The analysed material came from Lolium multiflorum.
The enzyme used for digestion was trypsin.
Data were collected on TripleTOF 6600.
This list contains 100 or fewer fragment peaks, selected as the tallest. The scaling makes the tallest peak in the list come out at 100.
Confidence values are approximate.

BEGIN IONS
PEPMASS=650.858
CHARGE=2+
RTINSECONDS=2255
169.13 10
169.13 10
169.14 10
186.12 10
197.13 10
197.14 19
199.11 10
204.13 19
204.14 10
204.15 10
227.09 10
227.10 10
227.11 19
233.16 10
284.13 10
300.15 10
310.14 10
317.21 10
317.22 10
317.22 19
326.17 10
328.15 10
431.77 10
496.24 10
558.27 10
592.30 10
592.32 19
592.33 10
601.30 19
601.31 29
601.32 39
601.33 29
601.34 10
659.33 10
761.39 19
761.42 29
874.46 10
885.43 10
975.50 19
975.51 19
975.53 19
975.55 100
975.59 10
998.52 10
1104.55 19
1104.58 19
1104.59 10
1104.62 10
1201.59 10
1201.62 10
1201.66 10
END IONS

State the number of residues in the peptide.
The peptide is 12 residues long.

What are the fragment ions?
204.14 y2 +GK, 317.22 y3 +L, 761.39 y7, 874.46 y8 +L, 975.53 y9 +T, 1104.58 y10 +E, 1201.62 y11 +P, 601.32 y11^2, 197.13 b2 +VP, 326.17 b3 +E, 885.43 b8, 186.12 y2-H2O, 592.32 y11-H2O^2, 169.13 a2, 310.14 internal PET-H2O, 328.15 internal PET

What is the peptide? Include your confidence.
VPETLSEEVLGK, probability 0.99